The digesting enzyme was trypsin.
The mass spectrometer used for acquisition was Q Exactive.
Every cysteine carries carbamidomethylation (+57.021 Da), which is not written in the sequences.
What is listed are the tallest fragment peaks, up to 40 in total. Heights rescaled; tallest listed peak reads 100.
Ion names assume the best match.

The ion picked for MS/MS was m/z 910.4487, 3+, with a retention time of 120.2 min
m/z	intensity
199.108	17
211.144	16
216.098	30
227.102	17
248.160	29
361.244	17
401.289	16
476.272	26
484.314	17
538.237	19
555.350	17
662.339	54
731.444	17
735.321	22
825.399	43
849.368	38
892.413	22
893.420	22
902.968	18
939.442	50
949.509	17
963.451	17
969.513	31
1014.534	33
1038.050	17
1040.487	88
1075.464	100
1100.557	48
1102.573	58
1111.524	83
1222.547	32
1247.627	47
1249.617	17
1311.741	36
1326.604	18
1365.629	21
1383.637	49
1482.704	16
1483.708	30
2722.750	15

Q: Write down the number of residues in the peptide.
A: 24 residues in total.

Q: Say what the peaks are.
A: y2 = 248.160, y3 = 361.244, y4 = 476.272, y6 = 662.339, y7 = 825.399, y8 = 939.442, y9 = 1040.487, y10 = 1111.524, y12 = 1326.604, y13 = 1383.637, y14 = 1482.704, b4 = 484.314, b5 = 555.350, b8 = 969.513, b9 = 1100.557, b10 = 1247.627, y11-NH3 = 1222.547, y13-H2O = 1365.629, int(SQ) = 216.098

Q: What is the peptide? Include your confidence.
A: KEILANWNMFVGSQATNYGEDLTK 0.99

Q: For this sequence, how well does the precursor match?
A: Error +2.8 ppm vs. calculated m/z 910.4462.

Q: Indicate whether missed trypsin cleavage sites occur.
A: Missed cleavages: 1; C-terminal to K1.

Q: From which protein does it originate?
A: EF-hand domain-containing protein (rcn3, A0A8C4DRV7), residues 292 to 315.